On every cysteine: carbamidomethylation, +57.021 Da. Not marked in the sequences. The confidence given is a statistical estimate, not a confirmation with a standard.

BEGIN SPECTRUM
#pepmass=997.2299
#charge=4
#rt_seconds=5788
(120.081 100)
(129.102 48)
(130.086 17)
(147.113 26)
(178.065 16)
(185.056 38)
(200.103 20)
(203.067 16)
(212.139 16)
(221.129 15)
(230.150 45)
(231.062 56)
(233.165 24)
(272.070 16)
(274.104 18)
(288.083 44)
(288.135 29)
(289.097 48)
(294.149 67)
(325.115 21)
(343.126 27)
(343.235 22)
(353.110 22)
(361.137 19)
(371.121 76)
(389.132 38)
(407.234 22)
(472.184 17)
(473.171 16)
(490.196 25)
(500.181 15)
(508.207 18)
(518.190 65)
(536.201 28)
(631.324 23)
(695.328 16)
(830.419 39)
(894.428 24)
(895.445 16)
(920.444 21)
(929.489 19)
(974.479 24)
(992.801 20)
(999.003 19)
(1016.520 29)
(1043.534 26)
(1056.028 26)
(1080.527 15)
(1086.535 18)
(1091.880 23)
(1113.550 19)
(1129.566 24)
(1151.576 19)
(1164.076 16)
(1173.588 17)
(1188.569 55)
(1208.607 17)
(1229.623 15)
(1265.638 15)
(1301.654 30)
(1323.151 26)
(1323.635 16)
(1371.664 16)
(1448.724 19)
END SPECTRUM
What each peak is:
120.081	immonium F
129.102	y1-H2O
130.086	y1-NH3
147.113	y1
200.103	int. AQ
203.067	a2
230.150	y2-CH4SO
231.062	b2
274.104	int. DGT
288.083	b3
289.097	int. QC
294.149	y2
343.235	y3-CH4SO
361.137	a4
371.121	b4-H2O
389.132	b4
407.234	y3
508.207	a5
518.190	b5-H2O
536.201	b5
631.324	y5-CH4SO
695.328	y5
830.419	y7-CH4SO
894.428	y7
920.444	b24 3+
929.489	y8-CH4SO
1016.520	y9-CH4SO
1080.527	y9
1173.588	y20-H2O 2+
1323.151	b23 2+
1323.635	y11-H2O
Proposed sequence: N[+0.9840]DGTFIGYKERPQDVDQREAPLNNFSVAQCQLM[+15.9949]K (probable, 90%)
Modified residues: deamidation on N1 and oxidation on M33; Chemical formula: C170H265N49O58S2; Theoretical neutral mass: 3984.8735 Da; Error: +4.3 ppm; Order not shown by the fragments: N1-D2, I6-N23, S26-V27, A28-Q29, C30-Q31

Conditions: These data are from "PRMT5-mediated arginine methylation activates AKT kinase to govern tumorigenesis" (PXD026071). Taxon: Homo sapiens. The protease used was trypsin. The peptide ions were fragmented by HCD; the mass spectrometer was Orbitrap Fusion Lumos.